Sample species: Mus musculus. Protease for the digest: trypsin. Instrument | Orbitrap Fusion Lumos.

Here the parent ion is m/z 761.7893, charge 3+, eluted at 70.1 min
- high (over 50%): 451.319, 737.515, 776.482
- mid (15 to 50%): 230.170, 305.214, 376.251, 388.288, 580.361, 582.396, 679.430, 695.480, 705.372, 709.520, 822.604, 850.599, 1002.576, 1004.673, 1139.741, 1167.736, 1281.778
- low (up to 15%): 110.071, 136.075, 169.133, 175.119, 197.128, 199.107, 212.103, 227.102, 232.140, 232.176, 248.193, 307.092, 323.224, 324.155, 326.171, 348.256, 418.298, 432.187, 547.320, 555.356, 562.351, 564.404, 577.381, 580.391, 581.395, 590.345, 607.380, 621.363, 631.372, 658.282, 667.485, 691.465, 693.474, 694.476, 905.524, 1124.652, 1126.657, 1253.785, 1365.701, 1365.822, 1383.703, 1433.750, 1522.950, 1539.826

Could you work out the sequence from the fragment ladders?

Precursor at m/z 761.7893 and 3+, hence neutral mass 2282.346 Da.

Start at 19.018 (water plus a proton) and follow the y series from the C-terminus:
y1 451.319: +432.301 = K(+304.21)
y2 580.361: +129.042 = E
y3 679.430: +99.069 = V
y4 776.482: +97.052 = P
y5 905.524: +129.042 = E
y6 1002.576: +97.052 = P
y? 1433.750: +431.174 = unidentified residues
Last y -> MH+ (whole peptide): 849.60 = a gap, perhaps K(+304.21) + L/I, after taking off the terminal +304.21

From a start of one proton (1.007), the b ions read from the N-terminal end:
b1 737.515: +736.508 = K(+304.21) with the terminal +304.21
b2 850.599: +113.084 = L/I
b4 1004.673: +154.074 = a gap, perhaps G + P
b5 1167.736: +163.063 = Y
b6 1281.778: +114.042 = N

Sequence with mass gaps: [TMTpro]-K[TMTpro]L<gap 154.074>YNPEPVEK[TMTpro]. L is written for L/I.

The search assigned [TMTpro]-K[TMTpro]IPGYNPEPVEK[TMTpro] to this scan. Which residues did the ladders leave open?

The gap of 154.074 is PG, calculated 154.074.
Total: 2282.346 Da calculated, 2282.346 Da from the precursor.

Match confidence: very strong
Peak labels: 776.482 -> y4 | 737.515 -> b1 | 451.319 -> y1 | 850.599 -> b2 | 1281.778 -> b6 | 580.361 -> y2 | 305.214 -> cleaved tag | 1002.576 -> y6 | 679.430 -> y3 | 1139.741 -> a5 | 822.604 -> a2 | 1004.673 -> b4 | 1167.736 -> b5 | 709.520 -> a1 | 169.133 -> int PV-CO | 432.187 -> int PGYN | 199.107 -> int PE-CO | 227.102 -> int PE | 1253.785 -> a6 | 136.075 -> immonium Y | 197.128 -> int PV | 1433.750 -> y10 | 212.103 -> int NP | 562.351 -> y2-H2O | 326.171 -> int EPV | 324.155 -> int PEP | 905.524 -> y5 | 658.282 -> int PGYNPE